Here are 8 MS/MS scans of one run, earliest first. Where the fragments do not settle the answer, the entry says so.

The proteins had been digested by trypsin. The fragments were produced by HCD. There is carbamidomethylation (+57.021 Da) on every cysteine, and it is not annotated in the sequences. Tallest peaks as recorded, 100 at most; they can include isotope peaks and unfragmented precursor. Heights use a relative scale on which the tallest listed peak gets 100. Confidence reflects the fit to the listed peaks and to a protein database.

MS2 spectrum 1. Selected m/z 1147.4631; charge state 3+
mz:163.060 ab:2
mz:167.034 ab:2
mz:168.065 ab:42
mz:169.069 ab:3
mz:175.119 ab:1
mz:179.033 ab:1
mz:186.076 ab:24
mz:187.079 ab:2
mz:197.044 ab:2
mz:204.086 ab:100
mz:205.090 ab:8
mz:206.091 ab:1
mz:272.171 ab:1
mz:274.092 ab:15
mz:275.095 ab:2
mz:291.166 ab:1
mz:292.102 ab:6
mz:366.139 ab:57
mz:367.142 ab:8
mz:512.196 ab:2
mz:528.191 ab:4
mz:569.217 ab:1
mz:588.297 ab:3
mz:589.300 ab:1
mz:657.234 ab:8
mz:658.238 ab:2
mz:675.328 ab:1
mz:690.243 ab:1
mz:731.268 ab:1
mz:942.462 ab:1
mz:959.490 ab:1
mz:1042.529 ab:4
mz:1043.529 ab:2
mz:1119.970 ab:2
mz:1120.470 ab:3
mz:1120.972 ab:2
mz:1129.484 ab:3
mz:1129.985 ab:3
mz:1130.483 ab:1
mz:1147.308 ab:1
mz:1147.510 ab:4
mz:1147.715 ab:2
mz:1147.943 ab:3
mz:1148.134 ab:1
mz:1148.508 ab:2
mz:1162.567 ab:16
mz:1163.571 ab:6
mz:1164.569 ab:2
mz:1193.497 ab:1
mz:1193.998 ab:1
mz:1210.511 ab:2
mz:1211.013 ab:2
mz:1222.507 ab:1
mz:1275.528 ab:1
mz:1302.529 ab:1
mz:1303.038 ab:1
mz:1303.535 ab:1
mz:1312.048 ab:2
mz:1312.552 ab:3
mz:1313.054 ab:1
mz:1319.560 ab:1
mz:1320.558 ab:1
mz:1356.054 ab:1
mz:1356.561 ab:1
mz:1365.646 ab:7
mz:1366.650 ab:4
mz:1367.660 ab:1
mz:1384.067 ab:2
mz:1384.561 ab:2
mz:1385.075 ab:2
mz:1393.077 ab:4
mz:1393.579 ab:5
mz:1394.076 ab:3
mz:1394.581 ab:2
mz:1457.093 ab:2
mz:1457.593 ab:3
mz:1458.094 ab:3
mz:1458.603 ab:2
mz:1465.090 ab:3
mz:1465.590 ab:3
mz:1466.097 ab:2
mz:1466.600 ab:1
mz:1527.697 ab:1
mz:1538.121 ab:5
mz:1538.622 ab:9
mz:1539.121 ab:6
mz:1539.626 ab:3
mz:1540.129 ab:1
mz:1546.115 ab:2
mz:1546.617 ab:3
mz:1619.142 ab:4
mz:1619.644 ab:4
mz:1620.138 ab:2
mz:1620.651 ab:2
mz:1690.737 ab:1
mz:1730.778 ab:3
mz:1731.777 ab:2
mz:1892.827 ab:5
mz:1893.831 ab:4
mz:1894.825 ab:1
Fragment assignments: no assignments
ID: unknown
Measured neutral mass: 3439.367 Da

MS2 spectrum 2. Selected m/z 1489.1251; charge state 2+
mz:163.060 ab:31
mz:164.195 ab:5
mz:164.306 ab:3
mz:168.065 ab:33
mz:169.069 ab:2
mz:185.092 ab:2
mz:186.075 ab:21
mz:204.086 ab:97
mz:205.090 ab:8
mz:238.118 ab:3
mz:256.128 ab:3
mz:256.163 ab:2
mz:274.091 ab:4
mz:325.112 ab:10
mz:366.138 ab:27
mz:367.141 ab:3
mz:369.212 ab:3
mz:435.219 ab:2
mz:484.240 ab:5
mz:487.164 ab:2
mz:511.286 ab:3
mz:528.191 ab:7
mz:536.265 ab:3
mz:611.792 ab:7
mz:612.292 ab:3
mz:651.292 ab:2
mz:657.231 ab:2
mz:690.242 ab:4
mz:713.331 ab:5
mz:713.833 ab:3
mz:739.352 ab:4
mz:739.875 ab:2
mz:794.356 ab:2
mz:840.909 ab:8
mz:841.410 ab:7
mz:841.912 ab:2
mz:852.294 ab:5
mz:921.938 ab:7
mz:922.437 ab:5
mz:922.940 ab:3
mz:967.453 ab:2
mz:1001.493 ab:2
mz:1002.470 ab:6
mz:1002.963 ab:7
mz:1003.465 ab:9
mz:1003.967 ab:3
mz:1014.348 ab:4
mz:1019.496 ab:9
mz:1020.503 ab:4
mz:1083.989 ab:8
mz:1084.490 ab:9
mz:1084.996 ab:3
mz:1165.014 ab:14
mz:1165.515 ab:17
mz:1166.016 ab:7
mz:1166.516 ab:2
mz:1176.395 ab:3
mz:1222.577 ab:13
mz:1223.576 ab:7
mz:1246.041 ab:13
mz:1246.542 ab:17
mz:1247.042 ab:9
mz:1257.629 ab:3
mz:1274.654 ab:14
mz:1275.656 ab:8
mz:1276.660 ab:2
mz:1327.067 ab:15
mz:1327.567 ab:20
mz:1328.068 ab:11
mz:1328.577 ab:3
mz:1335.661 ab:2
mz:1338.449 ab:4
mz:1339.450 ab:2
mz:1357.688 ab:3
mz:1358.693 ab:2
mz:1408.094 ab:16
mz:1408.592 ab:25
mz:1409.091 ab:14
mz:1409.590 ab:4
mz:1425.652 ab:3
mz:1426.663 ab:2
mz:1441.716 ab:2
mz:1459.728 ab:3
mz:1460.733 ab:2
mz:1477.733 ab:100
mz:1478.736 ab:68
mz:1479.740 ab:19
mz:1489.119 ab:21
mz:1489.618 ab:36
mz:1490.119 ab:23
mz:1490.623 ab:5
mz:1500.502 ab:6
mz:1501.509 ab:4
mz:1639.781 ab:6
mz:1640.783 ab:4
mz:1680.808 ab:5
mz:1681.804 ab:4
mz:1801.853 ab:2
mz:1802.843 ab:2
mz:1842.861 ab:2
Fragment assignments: 435.219 (y(4)) | 536.265 (y(5)) | 651.292 (y(6)) | 1019.496 (y(10)) | 256.163 (b(3)) | 511.286 (b(6)) | 1001.493 (y(10)-H2O) | 1002.470 (y(10)-NH3) | 168.065 (HexNAc-2H2O oxonium) | 186.075 (HexNAc-H2O oxonium) | 204.086 (HexNAc oxonium) | 366.138 (HexHexNAc oxonium) | 528.191 (Hex2HexNAc oxonium) | 840.909 (Y2++) | 921.938 (Y3++) | 1083.989 (Y5++) | 1274.654 (Y0) | 1477.733 (Y1) | 1680.808 (Y2) | 1842.861 (Y3) | 1489.119 (precursor++) | 185.092 (int. PS) | 238.118 (int. PSA-H2O) | 256.128 (int. PSA) | 369.212 (int. AIPS) | 484.240 (int. PSALD) | 169.069 (HexNAc-2H2O oxonium 13C) | 205.090 (HexNAc oxonium 13C) | 367.141 (HexHexNAc oxonium 13C) | 841.410 (Y2++ 13C) | 841.912 (Y2++ 13C2) | 922.437 (Y3++ 13C) | 922.940 (Y3++ 13C2) | 1020.503 (y(10) 13C) | 1084.490 (Y5++ 13C) | 1084.996 (Y5++ 13C2) | 1275.656 (Y0 13C) | 1276.660 (Y0 13C2) | 1478.736 (Y1 13C) | 1479.740 (Y1 13C2) | 1489.618 (precursor++ 13C) | 1490.119 (precursor++ 13C2) | 1490.623 (precursor++ 13C3) | 1681.804 (Y2 13C)
ID: AAIPSALDTNSSK, glycosylated (about 1703 Da of glycan, composition uncertain), 90%
Measured neutral mass: 2976.236 Da

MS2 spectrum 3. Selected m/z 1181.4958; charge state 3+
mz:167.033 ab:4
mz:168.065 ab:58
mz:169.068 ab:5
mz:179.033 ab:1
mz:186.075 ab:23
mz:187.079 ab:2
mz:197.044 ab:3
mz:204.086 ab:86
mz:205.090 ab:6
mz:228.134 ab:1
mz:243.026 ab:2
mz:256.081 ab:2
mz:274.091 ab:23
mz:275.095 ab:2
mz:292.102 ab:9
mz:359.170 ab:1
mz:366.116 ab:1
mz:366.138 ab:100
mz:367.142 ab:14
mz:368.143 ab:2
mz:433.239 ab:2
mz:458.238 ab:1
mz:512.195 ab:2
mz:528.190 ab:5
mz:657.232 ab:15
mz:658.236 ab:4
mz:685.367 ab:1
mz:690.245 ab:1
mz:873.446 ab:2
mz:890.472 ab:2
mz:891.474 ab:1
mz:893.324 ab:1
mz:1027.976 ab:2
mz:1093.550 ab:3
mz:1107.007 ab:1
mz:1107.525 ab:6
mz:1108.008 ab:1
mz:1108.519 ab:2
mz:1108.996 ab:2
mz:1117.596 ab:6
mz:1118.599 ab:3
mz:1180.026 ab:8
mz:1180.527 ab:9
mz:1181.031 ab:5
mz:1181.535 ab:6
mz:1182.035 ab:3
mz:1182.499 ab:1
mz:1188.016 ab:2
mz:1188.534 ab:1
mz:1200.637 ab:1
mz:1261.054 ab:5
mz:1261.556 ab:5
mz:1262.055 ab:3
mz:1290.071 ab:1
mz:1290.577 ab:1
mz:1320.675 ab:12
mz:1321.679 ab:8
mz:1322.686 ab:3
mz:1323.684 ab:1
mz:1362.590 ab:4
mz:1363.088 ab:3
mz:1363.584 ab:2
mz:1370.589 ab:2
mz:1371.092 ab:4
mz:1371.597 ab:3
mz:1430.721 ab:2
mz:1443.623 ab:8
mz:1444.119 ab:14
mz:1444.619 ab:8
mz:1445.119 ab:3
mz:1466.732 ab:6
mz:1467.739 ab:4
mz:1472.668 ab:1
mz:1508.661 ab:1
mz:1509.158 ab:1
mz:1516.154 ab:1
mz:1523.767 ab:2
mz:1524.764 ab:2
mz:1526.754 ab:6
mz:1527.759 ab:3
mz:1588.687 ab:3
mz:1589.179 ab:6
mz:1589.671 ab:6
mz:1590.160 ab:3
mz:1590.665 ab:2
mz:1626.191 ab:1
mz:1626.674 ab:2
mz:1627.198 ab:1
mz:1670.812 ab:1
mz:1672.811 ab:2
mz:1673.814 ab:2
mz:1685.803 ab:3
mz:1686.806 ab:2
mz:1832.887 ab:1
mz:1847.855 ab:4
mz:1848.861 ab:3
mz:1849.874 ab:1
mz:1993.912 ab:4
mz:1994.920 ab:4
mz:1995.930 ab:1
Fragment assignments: 433.239 (y(4)) | 890.472 (y(8)) | 228.134 (b(2)) | 685.367 (b(6)) | 873.446 (y(8)-NH3) | 168.065 (HexNAc-2H2O oxonium) | 186.075 (HexNAc-H2O oxonium) | 204.086 (HexNAc oxonium) | 274.091 (NeuAc-H2O oxonium) | 292.102 (NeuAc oxonium) | 366.138 (HexHexNAc oxonium) | 512.195 (HexHexNAcFuc oxonium) | 528.190 (Hex2HexNAc oxonium) | 657.232 (HexHexNAcNeuAc oxonium) | 1117.596 (Y0) | 1320.675 (Y1) | 1466.732 (Y1+Fuc) | 1523.767 (Y2) | 1685.803 (Y3) | 1847.855 (Y4) | 359.170 (int. PFN) | 458.238 (int. PFNV) | 169.068 (HexNAc-2H2O oxonium 13C) | 187.079 (HexNAc-H2O oxonium 13C) | 205.090 (HexNAc oxonium 13C) | 275.095 (NeuAc-H2O oxonium 13C) | 367.142 (HexHexNAc oxonium 13C) | 368.143 (HexHexNAc oxonium 13C2) | 658.236 (HexHexNAcNeuAc oxonium 13C) | 891.474 (y(8) 13C) | 1118.599 (Y0 13C) | 1321.679 (Y1 13C) | 1322.686 (Y1 13C2) | 1323.684 (Y1 13C3) | 1467.739 (Y1+Fuc 13C) | 1524.764 (Y2 13C) | 1686.806 (Y3 13C) | 1848.861 (Y4 13C) | 1849.874 (Y4 13C2)
ID: VQPFN(HexNAc5Hex6Fuc1NeuAc1)VTQGK, 90%
Theoretical neutral mass: 3541.4599 Da; Error: +1.6 ppm; Intensity explained: 69%; Measured neutral mass: 3541.466 Da; Residues the ladder does not order: V1-Q2, P3-V6, T7-K10

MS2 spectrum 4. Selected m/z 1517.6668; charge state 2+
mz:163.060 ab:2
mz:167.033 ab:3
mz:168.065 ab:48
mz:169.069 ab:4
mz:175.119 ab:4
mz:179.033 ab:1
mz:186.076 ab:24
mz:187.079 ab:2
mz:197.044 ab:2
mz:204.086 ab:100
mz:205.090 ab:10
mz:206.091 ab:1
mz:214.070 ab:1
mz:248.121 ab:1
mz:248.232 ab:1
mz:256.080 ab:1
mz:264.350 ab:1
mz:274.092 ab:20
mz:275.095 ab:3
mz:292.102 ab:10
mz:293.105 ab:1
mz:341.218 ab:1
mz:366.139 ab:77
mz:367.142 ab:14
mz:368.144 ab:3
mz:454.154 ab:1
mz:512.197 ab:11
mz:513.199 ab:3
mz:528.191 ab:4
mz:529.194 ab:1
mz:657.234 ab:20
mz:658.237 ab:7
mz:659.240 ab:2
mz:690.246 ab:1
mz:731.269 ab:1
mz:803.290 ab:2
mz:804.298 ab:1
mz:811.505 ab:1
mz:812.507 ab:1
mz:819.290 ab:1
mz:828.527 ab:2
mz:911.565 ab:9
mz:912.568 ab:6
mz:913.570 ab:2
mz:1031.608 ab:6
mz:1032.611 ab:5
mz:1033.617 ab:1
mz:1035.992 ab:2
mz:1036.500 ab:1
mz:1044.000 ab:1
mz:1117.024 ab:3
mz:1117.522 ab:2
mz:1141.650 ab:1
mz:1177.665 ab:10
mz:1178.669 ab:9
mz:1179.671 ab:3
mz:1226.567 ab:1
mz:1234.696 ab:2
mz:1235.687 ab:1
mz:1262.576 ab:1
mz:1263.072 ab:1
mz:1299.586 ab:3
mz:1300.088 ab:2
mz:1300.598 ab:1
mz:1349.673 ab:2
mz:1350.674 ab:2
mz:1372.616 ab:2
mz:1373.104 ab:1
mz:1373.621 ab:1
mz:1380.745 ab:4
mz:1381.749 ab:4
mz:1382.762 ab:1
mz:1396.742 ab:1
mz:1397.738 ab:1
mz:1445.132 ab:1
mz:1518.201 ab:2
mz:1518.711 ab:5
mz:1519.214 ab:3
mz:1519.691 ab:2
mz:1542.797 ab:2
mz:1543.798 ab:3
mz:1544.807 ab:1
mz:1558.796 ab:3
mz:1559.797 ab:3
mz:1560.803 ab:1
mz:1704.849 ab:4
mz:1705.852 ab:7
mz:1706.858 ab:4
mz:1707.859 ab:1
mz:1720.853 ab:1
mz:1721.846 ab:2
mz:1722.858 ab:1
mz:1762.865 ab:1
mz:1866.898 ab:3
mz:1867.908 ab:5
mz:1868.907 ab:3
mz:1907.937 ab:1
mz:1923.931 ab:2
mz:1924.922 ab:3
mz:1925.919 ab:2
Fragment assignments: no assignments
ID: no confident match
Measured neutral mass: 3033.319 Da

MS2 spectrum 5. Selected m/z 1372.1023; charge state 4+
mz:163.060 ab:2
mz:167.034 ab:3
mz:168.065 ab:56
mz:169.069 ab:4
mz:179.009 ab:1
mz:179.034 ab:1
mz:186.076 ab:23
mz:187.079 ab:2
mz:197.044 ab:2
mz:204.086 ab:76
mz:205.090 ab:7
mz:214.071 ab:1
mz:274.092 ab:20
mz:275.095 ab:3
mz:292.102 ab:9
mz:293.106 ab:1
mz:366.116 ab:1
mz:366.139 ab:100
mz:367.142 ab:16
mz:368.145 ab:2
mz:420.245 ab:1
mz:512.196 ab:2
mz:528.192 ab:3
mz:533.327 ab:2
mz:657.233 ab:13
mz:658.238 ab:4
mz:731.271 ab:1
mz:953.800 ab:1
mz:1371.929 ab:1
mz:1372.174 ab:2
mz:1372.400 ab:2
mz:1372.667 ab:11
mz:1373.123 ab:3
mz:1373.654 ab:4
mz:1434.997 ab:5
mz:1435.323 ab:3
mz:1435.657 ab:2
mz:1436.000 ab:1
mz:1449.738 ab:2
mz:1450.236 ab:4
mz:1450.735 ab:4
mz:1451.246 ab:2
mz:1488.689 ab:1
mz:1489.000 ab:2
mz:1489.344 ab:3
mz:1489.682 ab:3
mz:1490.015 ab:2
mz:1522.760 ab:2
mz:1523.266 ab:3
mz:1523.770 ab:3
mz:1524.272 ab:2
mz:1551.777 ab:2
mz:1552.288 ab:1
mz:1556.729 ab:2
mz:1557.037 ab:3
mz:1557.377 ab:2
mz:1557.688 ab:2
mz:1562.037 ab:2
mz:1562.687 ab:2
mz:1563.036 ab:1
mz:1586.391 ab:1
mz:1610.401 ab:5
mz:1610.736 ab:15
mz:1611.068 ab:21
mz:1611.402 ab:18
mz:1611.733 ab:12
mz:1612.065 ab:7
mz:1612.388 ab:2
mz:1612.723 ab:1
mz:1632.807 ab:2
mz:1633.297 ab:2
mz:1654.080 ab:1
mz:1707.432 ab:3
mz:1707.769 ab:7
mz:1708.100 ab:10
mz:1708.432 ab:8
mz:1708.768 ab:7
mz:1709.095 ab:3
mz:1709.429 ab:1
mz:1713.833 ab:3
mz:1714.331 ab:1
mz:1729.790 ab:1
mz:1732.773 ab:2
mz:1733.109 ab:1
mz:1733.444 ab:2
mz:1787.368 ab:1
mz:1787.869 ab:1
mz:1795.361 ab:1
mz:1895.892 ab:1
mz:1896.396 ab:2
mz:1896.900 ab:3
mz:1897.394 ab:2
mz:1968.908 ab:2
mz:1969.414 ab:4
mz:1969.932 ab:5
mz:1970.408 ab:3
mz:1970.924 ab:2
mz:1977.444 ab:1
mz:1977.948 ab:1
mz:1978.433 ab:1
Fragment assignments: no assignments
ID: unidentified
Measured neutral mass: 5484.380 Da

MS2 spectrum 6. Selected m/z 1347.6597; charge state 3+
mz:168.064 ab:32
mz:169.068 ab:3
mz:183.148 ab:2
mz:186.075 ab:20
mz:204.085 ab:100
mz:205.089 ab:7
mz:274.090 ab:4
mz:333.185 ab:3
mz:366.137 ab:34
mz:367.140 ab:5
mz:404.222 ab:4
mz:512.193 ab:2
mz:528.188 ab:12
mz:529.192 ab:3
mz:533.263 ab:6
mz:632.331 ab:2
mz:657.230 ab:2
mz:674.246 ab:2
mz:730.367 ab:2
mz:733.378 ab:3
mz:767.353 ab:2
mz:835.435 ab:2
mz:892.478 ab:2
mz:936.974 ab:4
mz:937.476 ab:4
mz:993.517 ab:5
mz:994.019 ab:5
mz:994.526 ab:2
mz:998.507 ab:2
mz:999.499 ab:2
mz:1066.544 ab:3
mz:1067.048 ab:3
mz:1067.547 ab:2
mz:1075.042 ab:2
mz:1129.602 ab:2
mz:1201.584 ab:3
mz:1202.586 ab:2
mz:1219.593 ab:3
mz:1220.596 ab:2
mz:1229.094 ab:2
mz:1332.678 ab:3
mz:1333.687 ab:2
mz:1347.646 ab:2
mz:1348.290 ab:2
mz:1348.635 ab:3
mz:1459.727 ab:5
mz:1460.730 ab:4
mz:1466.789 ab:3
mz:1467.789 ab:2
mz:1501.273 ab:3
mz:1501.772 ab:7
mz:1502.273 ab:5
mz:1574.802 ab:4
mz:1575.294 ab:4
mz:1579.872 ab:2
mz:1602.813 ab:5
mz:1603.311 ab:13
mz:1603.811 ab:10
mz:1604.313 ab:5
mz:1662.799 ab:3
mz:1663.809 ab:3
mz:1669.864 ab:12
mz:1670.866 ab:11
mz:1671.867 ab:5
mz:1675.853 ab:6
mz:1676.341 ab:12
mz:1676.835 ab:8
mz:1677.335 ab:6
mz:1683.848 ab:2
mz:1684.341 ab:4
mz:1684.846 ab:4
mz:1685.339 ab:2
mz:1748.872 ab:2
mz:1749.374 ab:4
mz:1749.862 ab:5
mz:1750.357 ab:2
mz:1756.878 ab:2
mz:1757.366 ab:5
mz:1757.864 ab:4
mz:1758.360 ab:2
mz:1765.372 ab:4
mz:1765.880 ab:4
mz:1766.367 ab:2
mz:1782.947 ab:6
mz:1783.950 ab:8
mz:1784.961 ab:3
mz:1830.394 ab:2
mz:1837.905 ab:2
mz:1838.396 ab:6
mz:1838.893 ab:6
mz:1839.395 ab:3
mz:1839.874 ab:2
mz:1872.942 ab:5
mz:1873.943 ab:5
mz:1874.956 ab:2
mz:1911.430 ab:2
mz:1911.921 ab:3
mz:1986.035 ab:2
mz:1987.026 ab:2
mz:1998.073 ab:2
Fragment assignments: 333.185 (y(3)) | 404.222 (y(4)) | 533.263 (y(5)) | 632.331 (y(6)) | 733.378 (y(7)) | 1466.789 (y(14)) | 1579.872 (y(15)) | 1129.602 (b(11)) | 998.507 (b(10)-H2O) | 999.499 (b(10)-NH3) | 168.064 (HexNAc-2H2O oxonium) | 186.075 (HexNAc-H2O oxonium) | 204.085 (HexNAc oxonium) | 366.137 (HexHexNAc oxonium) | 512.193 (HexHexNAcFuc oxonium) | 528.188 (Hex2HexNAc oxonium) | 1501.273 (Y2++) | 169.068 (HexNAc-2H2O oxonium 13C) | 205.089 (HexNAc oxonium 13C) | 367.140 (HexHexNAc oxonium 13C) | 529.192 (Hex2HexNAc oxonium 13C) | 1467.789 (y(14) 13C) | 1501.772 (Y2++ 13C) | 1502.273 (Y2++ 13C2)
ID: EANLTSSVTILPLPLQNATVEAGTR plus an N-glycan near 1445 Da; its composition is open, taking the precursor as the M+1 isotope peak, 90%
Measured neutral mass: 4039.957 Da

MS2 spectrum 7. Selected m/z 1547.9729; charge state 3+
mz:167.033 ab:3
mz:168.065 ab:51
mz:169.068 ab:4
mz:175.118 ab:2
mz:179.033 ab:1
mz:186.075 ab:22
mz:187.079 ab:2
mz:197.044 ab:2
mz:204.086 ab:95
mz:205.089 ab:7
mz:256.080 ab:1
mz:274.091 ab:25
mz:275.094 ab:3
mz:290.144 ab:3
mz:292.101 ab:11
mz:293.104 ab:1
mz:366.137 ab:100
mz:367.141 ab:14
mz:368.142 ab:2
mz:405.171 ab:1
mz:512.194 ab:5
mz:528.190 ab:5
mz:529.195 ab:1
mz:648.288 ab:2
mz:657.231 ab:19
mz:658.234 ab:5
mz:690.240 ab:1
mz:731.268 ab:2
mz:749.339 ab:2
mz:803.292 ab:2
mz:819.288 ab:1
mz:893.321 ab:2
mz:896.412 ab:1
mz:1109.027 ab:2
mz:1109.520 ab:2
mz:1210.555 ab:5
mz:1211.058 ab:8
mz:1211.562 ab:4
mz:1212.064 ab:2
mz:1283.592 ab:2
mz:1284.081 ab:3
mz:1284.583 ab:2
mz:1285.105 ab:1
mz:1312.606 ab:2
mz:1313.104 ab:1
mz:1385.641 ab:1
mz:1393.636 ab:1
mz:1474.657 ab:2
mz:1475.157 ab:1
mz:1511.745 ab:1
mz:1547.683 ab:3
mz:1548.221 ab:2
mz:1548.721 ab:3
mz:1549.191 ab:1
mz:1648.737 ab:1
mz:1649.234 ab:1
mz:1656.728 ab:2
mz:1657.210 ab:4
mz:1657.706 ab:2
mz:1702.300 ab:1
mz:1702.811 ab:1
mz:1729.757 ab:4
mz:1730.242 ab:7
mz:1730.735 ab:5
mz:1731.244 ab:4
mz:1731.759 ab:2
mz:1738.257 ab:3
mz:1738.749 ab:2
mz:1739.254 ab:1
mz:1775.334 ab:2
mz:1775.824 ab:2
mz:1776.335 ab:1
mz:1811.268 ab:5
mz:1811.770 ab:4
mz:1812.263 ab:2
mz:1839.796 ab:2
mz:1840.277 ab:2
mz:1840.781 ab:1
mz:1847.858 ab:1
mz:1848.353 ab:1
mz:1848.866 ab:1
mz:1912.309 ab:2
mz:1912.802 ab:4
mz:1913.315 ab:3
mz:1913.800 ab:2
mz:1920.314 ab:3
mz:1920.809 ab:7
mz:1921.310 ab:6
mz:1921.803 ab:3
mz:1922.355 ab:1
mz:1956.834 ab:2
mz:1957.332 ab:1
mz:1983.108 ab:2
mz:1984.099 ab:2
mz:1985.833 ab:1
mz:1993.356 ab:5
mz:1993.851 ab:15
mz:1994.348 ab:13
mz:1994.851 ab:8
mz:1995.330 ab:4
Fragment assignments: 175.118 (y(1)) | 290.144 (y(2)) | 405.171 (y(3)) | 648.288 (y(6)) | 749.339 (y(7)) | 896.412 (y(8)) | 168.065 (HexNAc-2H2O oxonium) | 186.075 (HexNAc-H2O oxonium) | 204.086 (HexNAc oxonium) | 274.091 (NeuAc-H2O oxonium) | 292.101 (NeuAc oxonium) | 366.137 (HexHexNAc oxonium) | 512.194 (HexHexNAcFuc oxonium) | 528.190 (Hex2HexNAc oxonium) | 657.231 (HexHexNAcNeuAc oxonium) | 1109.027 (Y0++) | 1210.555 (Y1++) | 1283.592 (Y1+Fuc++) | 169.068 (HexNAc-2H2O oxonium 13C) | 187.079 (HexNAc-H2O oxonium 13C) | 205.089 (HexNAc oxonium 13C) | 275.094 (NeuAc-H2O oxonium 13C) | 293.104 (NeuAc oxonium 13C) | 367.141 (HexHexNAc oxonium 13C) | 368.142 (HexHexNAc oxonium 13C2) | 529.195 (Hex2HexNAc oxonium 13C) | 658.234 (HexHexNAcNeuAc oxonium 13C) | 1109.520 (Y0++ 13C) | 1211.058 (Y1++ 13C) | 1211.562 (Y1++ 13C2) | 1212.064 (Y1++ 13C3)
ID: SLGSGGSVSQLFSN(HexNAc5Hex6Fuc1NeuAc1)FTGSVDDR, 90%
Theoretical neutral mass: 4640.9017 Da; Error: -1.0 ppm; Intensity explained: 68%; Measured neutral mass: 4640.897 Da; Residues the ladder does not order: S1-N14, G17-V19

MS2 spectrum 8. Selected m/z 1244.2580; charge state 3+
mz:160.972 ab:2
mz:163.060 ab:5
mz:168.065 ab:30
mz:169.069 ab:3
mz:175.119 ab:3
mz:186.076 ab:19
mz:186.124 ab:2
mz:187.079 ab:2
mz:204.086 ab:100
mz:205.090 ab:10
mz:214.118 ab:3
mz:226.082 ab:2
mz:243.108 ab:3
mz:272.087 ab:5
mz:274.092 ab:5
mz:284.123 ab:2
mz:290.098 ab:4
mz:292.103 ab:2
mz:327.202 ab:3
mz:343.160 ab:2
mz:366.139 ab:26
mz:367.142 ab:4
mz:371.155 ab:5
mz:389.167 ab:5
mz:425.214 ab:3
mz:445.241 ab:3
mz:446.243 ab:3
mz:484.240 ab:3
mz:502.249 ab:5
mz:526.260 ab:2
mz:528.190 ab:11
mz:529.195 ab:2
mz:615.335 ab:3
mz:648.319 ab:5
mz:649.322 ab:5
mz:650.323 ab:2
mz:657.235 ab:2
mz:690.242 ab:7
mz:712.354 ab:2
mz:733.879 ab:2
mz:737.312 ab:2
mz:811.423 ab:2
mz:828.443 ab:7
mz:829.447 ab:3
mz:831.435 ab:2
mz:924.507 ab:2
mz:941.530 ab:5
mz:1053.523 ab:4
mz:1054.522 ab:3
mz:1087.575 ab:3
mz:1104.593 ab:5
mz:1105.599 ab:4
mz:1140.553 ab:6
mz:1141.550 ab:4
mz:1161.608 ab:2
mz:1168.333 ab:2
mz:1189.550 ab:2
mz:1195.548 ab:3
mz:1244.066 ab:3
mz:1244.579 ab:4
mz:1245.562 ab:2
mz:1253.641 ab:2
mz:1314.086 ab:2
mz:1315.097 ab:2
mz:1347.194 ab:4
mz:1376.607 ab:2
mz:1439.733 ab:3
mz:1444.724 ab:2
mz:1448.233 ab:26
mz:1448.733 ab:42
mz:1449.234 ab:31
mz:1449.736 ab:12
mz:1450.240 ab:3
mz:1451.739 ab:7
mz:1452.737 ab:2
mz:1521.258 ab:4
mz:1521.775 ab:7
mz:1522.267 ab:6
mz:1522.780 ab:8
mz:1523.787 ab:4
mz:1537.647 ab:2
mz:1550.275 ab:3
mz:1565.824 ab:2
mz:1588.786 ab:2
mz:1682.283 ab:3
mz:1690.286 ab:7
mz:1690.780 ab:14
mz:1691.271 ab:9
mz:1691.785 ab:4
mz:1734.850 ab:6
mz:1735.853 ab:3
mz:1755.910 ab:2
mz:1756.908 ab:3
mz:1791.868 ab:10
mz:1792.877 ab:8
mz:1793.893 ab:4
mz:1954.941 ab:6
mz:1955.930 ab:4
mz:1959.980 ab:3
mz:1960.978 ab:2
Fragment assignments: 175.119 (y(1)) | 425.214 (y(3)) | 526.260 (y(4)) | 1588.786 (y(15)) | 290.098 (b(3)) | 389.167 (b(4)) | 502.249 (b(5)) | 615.335 (b(6)) | 828.443 (b(8)) | 941.530 (b(9)) | 1104.593 (b(10)) | 1161.608 (b(11)) | 1444.724 (b(14)) | 1755.910 (b(17)) | 1734.850 (y(16)-NH3) | 272.087 (b(3)-H2O) | 371.155 (b(4)-H2O) | 484.240 (b(5)-H2O) | 712.354 (b(7)-NH3) | 811.423 (b(8)-NH3) | 924.507 (b(9)-NH3) | 1087.575 (b(10)-NH3) | 168.065 (HexNAc-2H2O oxonium) | 186.076 (HexNAc-H2O oxonium) | 204.086 (HexNAc oxonium) | 366.139 (HexHexNAc oxonium) | 528.190 (Hex2HexNAc oxonium) | 1448.233 (Y1++) | 1521.258 (Y1+Fuc++) | 186.124 (int. NV-CO) | 214.118 (int. NV) | 284.123 (int. PDA) | 327.202 (int. LNV) | 169.069 (HexNAc-2H2O oxonium 13C) | 187.079 (HexNAc-H2O oxonium 13C) | 205.090 (HexNAc oxonium 13C) | 367.142 (HexHexNAc oxonium 13C) | 529.195 (Hex2HexNAc oxonium 13C) | 829.447 (b(8) 13C) | 1105.599 (b(10) 13C) | 1448.733 (Y1++ 13C) | 1449.234 (Y1++ 13C2) | 1449.736 (Y1++ 13C3) | 1735.853 (y(16)-NH3 13C) | 1756.908 (b(17) 13C)
ID: SDSVILNVLYGPDAPTISPLNTSYR plus an N-glycan near 1038 Da; its composition is open, 90%
Measured neutral mass: 3729.752 Da